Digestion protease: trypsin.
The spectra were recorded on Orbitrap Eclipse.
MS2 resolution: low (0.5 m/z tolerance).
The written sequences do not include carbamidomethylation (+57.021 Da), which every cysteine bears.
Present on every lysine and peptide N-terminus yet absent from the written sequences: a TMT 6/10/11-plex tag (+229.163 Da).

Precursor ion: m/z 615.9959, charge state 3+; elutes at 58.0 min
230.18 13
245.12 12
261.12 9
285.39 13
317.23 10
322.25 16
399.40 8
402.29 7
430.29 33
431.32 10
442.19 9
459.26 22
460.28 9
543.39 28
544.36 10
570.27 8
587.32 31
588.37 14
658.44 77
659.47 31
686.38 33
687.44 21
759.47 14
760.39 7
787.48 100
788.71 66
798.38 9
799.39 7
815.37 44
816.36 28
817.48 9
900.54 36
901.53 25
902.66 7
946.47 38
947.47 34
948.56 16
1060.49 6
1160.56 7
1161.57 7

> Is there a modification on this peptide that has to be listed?
The answer is no.

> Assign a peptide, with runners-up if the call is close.
SLIDELMEVQHFR (confident, 99%)

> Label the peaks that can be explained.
{"230.18": "y3(2+)", "317.23": "b1", "322.25": "y2", "399.40": "y6-H2O(2+)", "402.29": "a2", "430.29": "b2", "431.32": "b2 M+1", "442.19": "y3-NH3", "459.26": "y3", "460.28": "y3 M+1", "543.39": "b3", "544.36": "b3 M+1", "570.27": "y4-NH3", "587.32": "y4", "588.37": "y4 M+1", "658.44": "b4", "659.47": "b4 M+1", "686.38": "y5", "759.47": "a5", "787.48": "b5", "798.38": "y6-NH3", "815.37": "y6", "816.36": "y6 M+1", "900.54": "b6", "901.53": "b6 M+1", "946.47": "y7", "1160.56": "b8"}

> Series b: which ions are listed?
b1, b2, b3, b4, b5, b6 and b8.

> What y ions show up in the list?
y2, y3, y4, y5, y6 and y7.